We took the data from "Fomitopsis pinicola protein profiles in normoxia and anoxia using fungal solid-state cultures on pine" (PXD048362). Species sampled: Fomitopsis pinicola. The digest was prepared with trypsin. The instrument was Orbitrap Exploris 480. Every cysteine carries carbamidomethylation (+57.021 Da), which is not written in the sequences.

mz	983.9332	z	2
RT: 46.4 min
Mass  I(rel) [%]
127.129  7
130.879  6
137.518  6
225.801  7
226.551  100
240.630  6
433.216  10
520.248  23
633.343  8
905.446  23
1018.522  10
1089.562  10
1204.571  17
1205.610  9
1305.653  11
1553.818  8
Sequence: GDGTTDDTDAINSAISSGNR
Estimated confidence: 90%
Theoretical neutral mass: 1965.8512 Da | Error: +0.3 ppm | Explained intensity: 42% | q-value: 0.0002 | From protein: Rhamnogalacturonase A/B/Epimerase-like pectate lyase domain-containing protein (FOMPIDRAFT_68535, S8G7F5) | Measured neutral mass: 1965.852 Da
Annotated peaks:
mz,ion
433.216,y4
520.248,y5
633.343,y6
905.446,y9
1018.522,y10
1089.562,y11
1204.571,y12
1305.653,y13